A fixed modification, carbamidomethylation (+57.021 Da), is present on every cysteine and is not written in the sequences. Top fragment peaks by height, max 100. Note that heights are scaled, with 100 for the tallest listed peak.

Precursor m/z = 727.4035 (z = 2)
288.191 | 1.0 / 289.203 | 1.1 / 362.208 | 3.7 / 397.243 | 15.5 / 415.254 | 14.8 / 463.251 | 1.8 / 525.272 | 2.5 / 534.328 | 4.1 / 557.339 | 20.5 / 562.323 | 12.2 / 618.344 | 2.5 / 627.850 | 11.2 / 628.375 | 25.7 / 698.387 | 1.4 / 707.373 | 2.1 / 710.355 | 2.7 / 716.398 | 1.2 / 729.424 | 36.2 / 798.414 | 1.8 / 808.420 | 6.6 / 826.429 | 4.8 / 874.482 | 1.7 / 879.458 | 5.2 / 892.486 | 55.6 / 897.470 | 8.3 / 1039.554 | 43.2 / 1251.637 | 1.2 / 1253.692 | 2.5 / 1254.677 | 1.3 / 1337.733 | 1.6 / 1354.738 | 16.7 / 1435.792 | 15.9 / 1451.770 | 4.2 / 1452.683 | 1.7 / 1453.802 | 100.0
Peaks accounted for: {"y5": 557.34, "y6": 628.38, "y7": 729.42, "y8": 892.49, "y9": 1039.55, "y10": 1253.69, "y11": 1354.74, "b3": 415.25, "b4": 562.32, "b6": 826.43, "b7": 897.47, "y8-H2O": 874.48, "y10-H2O^2+": 618.34, "b3-H2O": 397.24, "b5-H2O": 707.37, "b6-H2O": 808.42, "b7-H2O": 879.46, "a4": 534.33, "precursor": 1453.80, "K[+86.0368]F internal": 362.21, "TK[+86.0368]F internal": 463.25, "K[+86.0368]FY internal": 525.27}
First choice: VTK[+86.0368]FYTAPTAIR - 90%
Modifications: hydroxyisobutyrylation on K3
Formula: C68H108N16O19
Intensity explained: 89%
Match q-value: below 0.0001
Order not fixed by the main ion series: P8-R12

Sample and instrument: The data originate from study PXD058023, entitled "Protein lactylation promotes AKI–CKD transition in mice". Derived from Mus musculus. Sample details: material: kidney. The proteins underwent trypsin digestion. The experiment used timsTOF Pro as its mass spectrometer. Processing: isotope clusters collapsed and converted to charge 1; other peaks left as measured.